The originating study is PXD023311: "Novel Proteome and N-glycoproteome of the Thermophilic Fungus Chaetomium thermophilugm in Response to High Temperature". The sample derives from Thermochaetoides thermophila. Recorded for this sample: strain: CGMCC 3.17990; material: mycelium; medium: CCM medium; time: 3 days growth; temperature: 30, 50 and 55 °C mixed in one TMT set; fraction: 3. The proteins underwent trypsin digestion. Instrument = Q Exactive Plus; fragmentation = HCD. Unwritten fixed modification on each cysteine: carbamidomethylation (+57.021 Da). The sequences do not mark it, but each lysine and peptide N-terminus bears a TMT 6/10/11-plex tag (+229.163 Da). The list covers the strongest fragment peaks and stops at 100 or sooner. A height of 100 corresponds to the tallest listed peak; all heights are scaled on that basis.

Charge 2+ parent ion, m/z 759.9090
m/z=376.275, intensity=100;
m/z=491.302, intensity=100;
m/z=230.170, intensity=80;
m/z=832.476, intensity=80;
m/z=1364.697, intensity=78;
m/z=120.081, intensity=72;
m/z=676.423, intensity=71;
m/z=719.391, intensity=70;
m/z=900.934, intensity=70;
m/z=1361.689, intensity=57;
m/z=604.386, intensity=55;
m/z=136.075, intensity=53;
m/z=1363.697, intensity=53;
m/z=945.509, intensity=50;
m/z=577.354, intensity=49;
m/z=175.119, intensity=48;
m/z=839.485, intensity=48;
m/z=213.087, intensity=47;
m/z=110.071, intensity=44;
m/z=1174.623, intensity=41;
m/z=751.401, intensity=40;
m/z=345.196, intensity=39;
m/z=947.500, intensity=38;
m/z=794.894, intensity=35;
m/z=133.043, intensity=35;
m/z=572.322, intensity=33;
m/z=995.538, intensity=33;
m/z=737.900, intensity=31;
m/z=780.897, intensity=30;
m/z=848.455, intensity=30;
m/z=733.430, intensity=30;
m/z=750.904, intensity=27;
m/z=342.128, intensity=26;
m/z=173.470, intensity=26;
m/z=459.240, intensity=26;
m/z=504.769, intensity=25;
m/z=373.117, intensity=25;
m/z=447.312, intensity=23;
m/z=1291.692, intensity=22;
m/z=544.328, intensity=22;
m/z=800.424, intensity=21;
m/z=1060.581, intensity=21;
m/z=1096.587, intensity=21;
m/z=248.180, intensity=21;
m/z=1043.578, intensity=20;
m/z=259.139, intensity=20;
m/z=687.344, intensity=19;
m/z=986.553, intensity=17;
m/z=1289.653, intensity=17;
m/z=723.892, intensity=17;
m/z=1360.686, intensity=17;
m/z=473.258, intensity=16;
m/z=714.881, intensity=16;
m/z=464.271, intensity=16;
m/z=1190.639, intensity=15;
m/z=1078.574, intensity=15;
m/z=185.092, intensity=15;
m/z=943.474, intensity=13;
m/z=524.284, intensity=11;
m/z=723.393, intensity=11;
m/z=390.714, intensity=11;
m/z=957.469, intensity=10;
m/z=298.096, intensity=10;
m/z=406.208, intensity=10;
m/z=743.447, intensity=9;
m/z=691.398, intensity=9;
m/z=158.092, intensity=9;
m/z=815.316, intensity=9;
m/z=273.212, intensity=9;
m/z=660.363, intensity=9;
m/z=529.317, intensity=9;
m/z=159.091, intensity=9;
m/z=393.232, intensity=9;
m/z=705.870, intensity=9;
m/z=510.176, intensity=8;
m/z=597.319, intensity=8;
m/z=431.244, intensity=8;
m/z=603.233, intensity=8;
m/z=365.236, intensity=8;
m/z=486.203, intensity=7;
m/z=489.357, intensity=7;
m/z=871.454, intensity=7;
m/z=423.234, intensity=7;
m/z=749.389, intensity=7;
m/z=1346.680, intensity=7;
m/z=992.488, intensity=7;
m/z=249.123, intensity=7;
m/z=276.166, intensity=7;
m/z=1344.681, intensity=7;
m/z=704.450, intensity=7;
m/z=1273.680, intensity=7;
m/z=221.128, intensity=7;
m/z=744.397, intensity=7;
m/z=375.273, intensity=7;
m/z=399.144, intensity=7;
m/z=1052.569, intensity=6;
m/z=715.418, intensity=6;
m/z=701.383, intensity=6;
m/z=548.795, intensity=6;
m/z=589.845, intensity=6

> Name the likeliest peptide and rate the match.
DNLFLYTFTR
Reliability: near certain, 99%
Also possible: none close

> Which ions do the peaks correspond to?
[(230.17, "cleaved tag"), (832.48, "b5"), (120.08, "F immonium"), (719.39, "b4"), (136.08, "Y immonium"), (175.12, "y1"), (1174.62, "y9"), (751.40, "prec-NH3²⁺"), (345.20, "b1"), (947.50, "y7"), (572.32, "b3"), (995.54, "b6"), (750.90, "prec-H2O²⁺"), (459.24, "b2"), (544.33, "a3"), (800.42, "y6"), (1060.58, "y8"), (1096.59, "b7"), (259.14, "y2-NH3"), (687.34, "y5"), (1078.57, "b7-H2O"), (524.28, "y4"), (406.21, "y3-NH3"), (691.40, "a4"), (158.09, "y1-NH3"), (431.24, "a2"), (423.23, "y3"), (276.17, "y2"), (701.38, "b4-H2O")]

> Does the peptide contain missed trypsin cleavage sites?
Zero missed sites.